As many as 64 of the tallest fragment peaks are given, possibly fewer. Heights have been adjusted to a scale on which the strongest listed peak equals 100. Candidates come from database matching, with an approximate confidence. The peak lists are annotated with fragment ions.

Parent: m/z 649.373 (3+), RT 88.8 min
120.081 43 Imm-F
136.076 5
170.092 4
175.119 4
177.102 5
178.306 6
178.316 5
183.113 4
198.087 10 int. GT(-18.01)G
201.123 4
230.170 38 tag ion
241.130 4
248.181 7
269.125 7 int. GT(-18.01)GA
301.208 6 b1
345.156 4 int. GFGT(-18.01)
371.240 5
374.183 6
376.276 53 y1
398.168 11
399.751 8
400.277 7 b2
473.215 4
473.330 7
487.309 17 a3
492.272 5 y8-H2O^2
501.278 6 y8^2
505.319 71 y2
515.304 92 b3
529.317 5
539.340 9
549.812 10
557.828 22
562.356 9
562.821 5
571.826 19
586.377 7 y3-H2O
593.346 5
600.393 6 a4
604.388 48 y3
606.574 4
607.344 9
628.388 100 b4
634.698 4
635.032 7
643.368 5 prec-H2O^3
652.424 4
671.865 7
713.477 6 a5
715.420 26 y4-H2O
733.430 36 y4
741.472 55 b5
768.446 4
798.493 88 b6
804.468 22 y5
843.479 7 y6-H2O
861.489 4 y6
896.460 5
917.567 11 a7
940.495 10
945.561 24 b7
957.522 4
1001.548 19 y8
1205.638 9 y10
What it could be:
1) (+229.16)-AVDIIGFGT(-18.01)GAEVEK(+229.16) | 85%
Elemental formula: C83[13C]8H146N18[15N]2O26 | Monoisotopic mass: 1945.0926 Da | Cleavages seen: 13 of 14 | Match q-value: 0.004

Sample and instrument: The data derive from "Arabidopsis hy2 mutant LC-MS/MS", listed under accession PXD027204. The specimen is from Arabidopsis thaliana. Experimental condition: strain: Col-4; material: seedlings; genotype: wild type; medium: half-strength Murashige and Skoog, 1% sucrose, agar; fraction: 5. Digested with trypsin. Measured on Orbitrap Fusion Lumos (HCD).